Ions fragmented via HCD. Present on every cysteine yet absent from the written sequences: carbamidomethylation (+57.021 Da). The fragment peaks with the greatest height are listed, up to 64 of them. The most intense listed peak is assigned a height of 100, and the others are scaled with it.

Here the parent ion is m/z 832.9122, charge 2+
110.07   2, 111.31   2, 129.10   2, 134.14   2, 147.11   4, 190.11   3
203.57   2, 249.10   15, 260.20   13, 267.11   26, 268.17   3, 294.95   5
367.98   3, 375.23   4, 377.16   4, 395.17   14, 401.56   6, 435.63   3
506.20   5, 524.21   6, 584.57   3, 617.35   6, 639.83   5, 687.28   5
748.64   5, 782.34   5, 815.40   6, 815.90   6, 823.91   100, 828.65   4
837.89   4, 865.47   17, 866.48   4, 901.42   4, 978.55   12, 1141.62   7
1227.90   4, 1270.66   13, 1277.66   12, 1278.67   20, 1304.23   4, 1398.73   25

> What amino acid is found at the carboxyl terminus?
That is lysine (K).

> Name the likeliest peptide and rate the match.
EHQEYITFLEDLK - 99%

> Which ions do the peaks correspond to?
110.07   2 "immonium H", 111.31   2 "?", 129.10   2 "y_1-H2O", 134.14   2 "?", 147.11   4 "y_1", 190.11   3 "?"
203.57   2 "?", 249.10   15 "b_2-H2O", 260.20   13 "y_2", 267.11   26 "b_2", 268.17   3 "?", 294.95   5 "?"
367.98   3 "?", 375.23   4 "y_3", 377.16   4 "b_3-H2O", 395.17   14 "b_3", 401.56   6 "?", 435.63   3 "?"
506.20   5 "b_4-H2O", 524.21   6 "b_4", 584.57   3 "?", 617.35   6 "y_5", 639.83   5 "?", 687.28   5 "b_5"
748.64   5 "?", 782.34   5 "b_6-H2O", 815.40   6 "?", 815.90   6 "?", 823.91   100 "precursor-H2O++", 828.65   4 "?"
837.89   4 "?", 865.47   17 "y_7", 866.48   4 "?", 901.42   4 "?", 978.55   12 "y_8", 1141.62   7 "y_9"
1227.90   4 "?", 1270.66   13 "y_10", 1277.66   12 "?", 1278.67   20 "?", 1304.23   4 "?", 1398.73   25 "y_11"